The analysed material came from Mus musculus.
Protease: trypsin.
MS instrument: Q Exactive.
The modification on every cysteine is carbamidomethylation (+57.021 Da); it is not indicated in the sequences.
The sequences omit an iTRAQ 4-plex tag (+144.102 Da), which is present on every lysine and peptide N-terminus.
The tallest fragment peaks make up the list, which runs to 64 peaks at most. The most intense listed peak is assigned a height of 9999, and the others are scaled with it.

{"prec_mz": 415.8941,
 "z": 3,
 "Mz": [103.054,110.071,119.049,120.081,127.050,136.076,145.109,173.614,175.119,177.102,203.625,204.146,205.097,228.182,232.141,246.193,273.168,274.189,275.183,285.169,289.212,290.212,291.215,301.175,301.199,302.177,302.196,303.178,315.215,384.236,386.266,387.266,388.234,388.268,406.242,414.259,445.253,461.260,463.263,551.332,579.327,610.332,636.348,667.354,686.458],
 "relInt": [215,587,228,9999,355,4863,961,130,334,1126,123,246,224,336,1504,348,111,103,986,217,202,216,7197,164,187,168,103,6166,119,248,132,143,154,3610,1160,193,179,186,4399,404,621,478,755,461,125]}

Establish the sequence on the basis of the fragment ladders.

The precursor's neutral mass is 1244.660 Da, given m/z 415.8941 and charge 3+.

y-ion ladder, read starting at the C-terminus, from H2O plus a proton (19.018):
y1 291.215: +272.197 = K(+144.10)
y2 406.242: +115.027 = D
y3 463.263: +57.021 = G
y4 610.332: +147.069 = F
y5 667.354: +57.022 = G
Taking the last y ion from MH+ leaves 578.31 = residues not identified by this step

b series read N-terminus first; origin at a proton (1.007):
b1 232.141: +231.134 = S with the terminal +144.10
b2 303.178: +71.037 = A
b4 579.327: +276.149 = a mass that would fit L/I + Y
b5 636.348: +57.021 = G

Combined: SA<276.149>GFGDK. These steps give only the mass of each gap.

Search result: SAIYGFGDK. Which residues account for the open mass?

The gap of 276.149 is IY, calculated 276.147.
Total: 1244.664 Da calculated, 1244.660 Da from the precursor.

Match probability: 99%
Identified fragments:
F immonium	120.081
Y immonium	136.076
whole tag	145.109
internal GF-CO	177.102
y2++	203.625
a1	204.146
internal GF	205.097
b1	232.141
y1-NH3	274.189
a2	275.183
b2-H2O	285.169
y1	291.215
b2	303.178
y2-H2O	388.234
a3	388.268
y2	406.242
y3-H2O	445.253
y3	463.263
a4	551.332
b4	579.327
y4	610.332
b5	636.348
y5	667.354